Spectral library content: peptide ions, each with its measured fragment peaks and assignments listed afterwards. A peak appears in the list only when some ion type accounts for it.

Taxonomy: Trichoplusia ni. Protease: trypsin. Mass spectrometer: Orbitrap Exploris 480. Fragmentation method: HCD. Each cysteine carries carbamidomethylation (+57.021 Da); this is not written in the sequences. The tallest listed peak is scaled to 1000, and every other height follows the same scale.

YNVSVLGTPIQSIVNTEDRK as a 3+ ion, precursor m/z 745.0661
- 129.103 | 95 <y1-H2O>
- 136.077 | 745 <immonium Y>
- 159.114 | 76 <int. VS-CO>
- 183.150 | 180 <int. PI-CO>
- 185.166 | 63 <int. VL-CO>
- 186.125 | 66 <int. NV-CO>
- 187.109 | 116 <int. VS>
- 211.146 | 68 <int. PI>
- 213.161 | 46 <int. VL>
- 214.120 | 56 <int. NV>
- 250.120 | 147 <a2>
- 261.089 | 159 <b2-NH3>
- 272.163 | 57 <int. LGT>
- 278.115 | 1000 <b2>
- 300.195 | 47 <int. SVL>
- 303.215 | 147 <y2>
- 339.205 | 181 <int. PIQ>
- 377.183 | 129 <b3>
- 426.238 | 53 <int. PIQS>
- 440.254 | 52 <int. TPIQ>
- 446.206 | 162 <b4-H2O>
- 447.191 | 62 <b4-NH3>
- 464.217 | 67 <b4>
- 595.316 | 65 <y10^2>
- 648.337 | 70 <y5>
- 691.875 | 52 <y12-NH3^2>
- 700.385 | 495 <y12^2>
- 750.908 | 93 <y13^2>
- 762.379 | 200 <y6>
- 770.417 | 71 <y14-H2O^2>
- 779.421 | 216 <y14^2>
- 816.428 | 39 <b8-H2O>
- 826.955 | 96 <y15-H2O^2>
- 835.961 | 199 <y15^2>
- 861.447 | 333 <y7>
- 920.010 | 56 <y17-H2O^2>
- 929.017 | 100 <y17^2>
- 974.531 | 142 <y8>
- 978.552 | 48 <y18^2>
- 1061.566 | 378 <y9>
- 1172.608 | 83 <y10-NH3>
- 1189.624 | 353 <y10>
- 1302.711 | 77 <y11>
- 1382.728 | 38 <y12-NH3>
- 1399.760 | 495 <y12>
- 1557.844 | 102 <y14>
How sure: 0.99

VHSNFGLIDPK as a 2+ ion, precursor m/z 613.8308
- 129.103 | 350 <y1-H2O>
- 130.088 | 36 <y1-NH3>
- 147.114 | 138 <y1>
- 202.084 | 32 <int. SN>
- 209.141 | 116 <a2>
- 225.100 | 49 <int. HS>
- 226.156 | 146 <y2-H2O>
- 237.136 | 441 <b2>
- 244.167 | 1000 <y2>
- 324.169 | 68 <b3>
- 359.194 | 46 <y3>
- 406.175 | 46 <int. SNFG>
- 555.293 | 48 <y10-H2O^2>
- 557.287 | 31 <a5>
- 564.298 | 95 <y10^2>
- 585.283 | 45 <b5>
- 642.306 | 35 <b6>
- 642.389 | 34 <y6>
- 727.388 | 30 <a7>
- 755.389 | 50 <b7>
- 789.456 | 40 <y7>
- 903.498 | 44 <y8>
- 965.498 | 29 <b9-H2O>
- 983.498 | 114 <b9>
- 990.532 | 198 <y9>
How sure: 0.99

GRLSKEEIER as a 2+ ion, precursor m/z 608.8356
- 157.109 | 23 <y1-H2O>
- 158.094 | 31 <y1-NH3>
- 175.120 | 639 <y1>
- 197.105 | 258 <b2-NH3>
- 214.131 | 168 <b2>
- 216.136 | 24 <int. SK>
- 243.135 | 19 <int. EI>
- 287.137 | 36 <y2-NH3>
- 299.221 | 20 <a3>
- 304.164 | 32 <y2>
- 310.190 | 31 <b3-NH3>
- 327.216 | 19 <b3>
- 400.222 | 20 <y3-NH3>
- 400.720 | 42 <b7^2>
- 414.247 | 31 <b4>
- 417.248 | 162 <y3>
- 445.735 | 40 <y7^2>
- 457.263 | 23 <b8^2>
- 502.277 | 48 <y8^2>
- 521.783 | 39 <b9^2>
- 542.343 | 33 <b5>
- 546.293 | 148 <y4>
- 571.816 | 33 <y9-NH3^2>
- 599.835 | 141 <prec-H2O^2>
- 600.327 | 1000 <prec-NH3^2>
- 643.394 | 29 <a6>
- 653.376 | 23 <b6-H2O>
- 654.367 | 22 <b6-NH3>
- 657.326 | 18 <y5-H2O>
- 671.389 | 99 <b6>
- 675.335 | 90 <y5>
- 772.435 | 48 <a7>
- 783.406 | 29 <b7-NH3>
- 800.431 | 184 <b7>
- 803.429 | 89 <y6>
- 873.441 | 17 <y7-NH3>
- 885.516 | 46 <a8>
- 890.463 | 211 <y7>
- 896.490 | 20 <b8-NH3>
- 913.517 | 61 <b8>
- 985.541 | 18 <y8-H2O>
- 986.526 | 26 <y8-NH3>
- 1003.548 | 290 <y8>
- 1014.564 | 124 <a9>
- 1025.536 | 27 <b9-NH3>
- 1042.560 | 338 <b9>
How sure: 0.99

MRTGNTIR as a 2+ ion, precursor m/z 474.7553
- 157.110 | 29 <y1-H2O>
- 158.093 | 164 <y1-NH3>
- 175.120 | 1000 <y1>
- 271.124 | 383 <b2-NH3>
- 271.178 | 74 <y2-NH3>
- 288.151 | 141 <b2>
- 288.205 | 52 <y2>
- 322.155 | 29 <b6-H2O^2>
- 322.677 | 22 <y6-NH3^2>
- 331.161 | 93 <b6^2>
- 361.204 | 22 <a3>
- 372.171 | 36 <b3-NH3>
- 389.199 | 28 <b3>
- 389.254 | 37 <y3>
- 400.725 | 141 <y7-NH3^2>
- 409.238 | 45 <y7^2>
- 465.754 | 167 <prec-H2O^2>
- 466.247 | 306 <prec-NH3^2>
- 486.269 | 40 <y4-NH3>
- 503.295 | 43 <y4>
- 560.265 | 149 <b5>
- 560.318 | 223 <y5>
- 633.318 | 151 <a6>
- 643.300 | 106 <b6-H2O>
- 643.358 | 77 <y6-H2O>
- 644.346 | 23 <y6-NH3>
- 661.311 | 502 <b6>
- 661.368 | 849 <y6>
- 746.404 | 376 <a7>
- 774.397 | 233 <b7>
- 800.442 | 294 <y7-NH3>
How sure: 0.99

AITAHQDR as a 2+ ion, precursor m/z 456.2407
- 157.135 | 1000 <a2>
- 175.120 | 279 <y1>
- 185.130 | 238 <b2>
- 209.105 | 50 <int. AH>
- 266.127 | 44 <int. HQ>
- 268.168 | 91 <b3-H2O>
- 278.137 | 472 <y4^2>
- 286.179 | 75 <b3>
- 290.149 | 64 <y2>
- 310.154 | 38 <int. TAH>
- 313.656 | 129 <y5^2>
- 364.180 | 274 <y6^2>
- 418.208 | 208 <y3>
- 420.726 | 44 <y7^2>
- 538.238 | 46 <y4-NH3>
- 555.268 | 341 <y4>
- 626.304 | 368 <y5>
- 709.341 | 43 <y6-H2O>
- 710.326 | 79 <y6-NH3>
- 727.353 | 929 <y6>
How sure: 0.90